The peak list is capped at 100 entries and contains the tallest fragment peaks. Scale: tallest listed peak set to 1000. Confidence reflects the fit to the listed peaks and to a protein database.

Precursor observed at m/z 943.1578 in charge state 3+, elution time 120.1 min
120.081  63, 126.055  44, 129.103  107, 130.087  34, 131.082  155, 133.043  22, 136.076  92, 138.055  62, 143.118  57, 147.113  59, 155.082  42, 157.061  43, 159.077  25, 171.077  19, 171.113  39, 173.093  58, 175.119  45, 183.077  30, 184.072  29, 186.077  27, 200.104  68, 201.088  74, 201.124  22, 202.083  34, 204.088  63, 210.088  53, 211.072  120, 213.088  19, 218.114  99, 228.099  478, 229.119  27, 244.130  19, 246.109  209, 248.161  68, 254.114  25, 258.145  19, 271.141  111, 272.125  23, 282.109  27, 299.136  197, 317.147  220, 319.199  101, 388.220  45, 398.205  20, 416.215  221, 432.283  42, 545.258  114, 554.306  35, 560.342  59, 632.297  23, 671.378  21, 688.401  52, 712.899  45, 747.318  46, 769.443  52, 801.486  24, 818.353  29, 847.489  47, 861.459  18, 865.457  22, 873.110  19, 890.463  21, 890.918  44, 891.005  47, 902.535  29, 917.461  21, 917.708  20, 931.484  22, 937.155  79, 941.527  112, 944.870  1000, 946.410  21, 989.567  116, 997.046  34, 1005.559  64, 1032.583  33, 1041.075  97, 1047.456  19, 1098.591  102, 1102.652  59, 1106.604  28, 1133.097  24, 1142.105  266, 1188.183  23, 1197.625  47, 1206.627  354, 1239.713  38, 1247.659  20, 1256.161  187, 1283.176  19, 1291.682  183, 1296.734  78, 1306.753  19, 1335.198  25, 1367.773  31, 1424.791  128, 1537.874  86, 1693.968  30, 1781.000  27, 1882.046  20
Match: (cam)-TSAVESDAQTSGVLGAGHISTIQGAIATK
Confidence: 90%
Formula: C118H199N35O45; Theoretical neutral mass: 2826.4359 Da; Mass error: +5.5 ppm; Matched intensity: 69%; Bonds covered: 26 of 28; Source protein: Putative cuticle protein (BmorCPH3, C0H6F9); Residues: 222-250; Taxon: Bombyx mori
Interpreted peaks:
228.099  b2-H2O
1206.627  y25 2+
1142.105  y24 2+
416.215  b4
317.147  b3
246.109  b2
299.136  b3-H2O
1256.161  y26 2+
1291.682  y27 2+
131.082  a1
1424.791  y15
989.567  y10
545.258  b5
941.527  y20 2+
129.103  y1-H2O
1098.591  y23 2+
319.199  y3
218.114  a2
1041.075  y22 2+
1537.874  y16
937.155  precursor-H2O 3+
1296.734  y13
200.104  internal AQ
248.161  y2
1005.559  y21 2+
147.113  y1
560.342  y6
1102.652  y11
173.093  internal AT
143.118  internal AV-CO
688.401  y7
769.443  y16 2+
847.489  y18 2+
891.005  y19 2+
1197.625  y25-H2O 2+
747.318  b7
388.220  a4
712.899  y15 2+
432.283  y4
155.082  internal AT-H2O
171.113  internal AV
1239.713  y12
997.046  y21-NH3 2+
130.087  y1-NH3
1367.773  y14
1693.968  y18
818.353  b8
902.535  y9
229.119  internal VE
1781.000  y19
1335.198  y28 2+
159.077  b1
1133.097  y24-H2O 2+
801.486  y8
632.297  b6
201.124  internal IS
671.378  y7-NH3
890.463  y28 3+
946.410  b9
398.205  b4-H2O
1882.046  y20
244.130  internal SGV
1047.456  b10
1283.176  y27-NH3 2+
258.145  internal SAV
861.459  y27 3+

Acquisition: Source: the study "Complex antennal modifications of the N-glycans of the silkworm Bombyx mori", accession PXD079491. Source organism: Bombyx mori. Conditions of this sample: extract: HILIC glycopeptide enrichment, trypsin in-solution digest. Protein digestion was performed with trypsin. The instrument was Q Exactive HF, and the fragmentation method was HCD.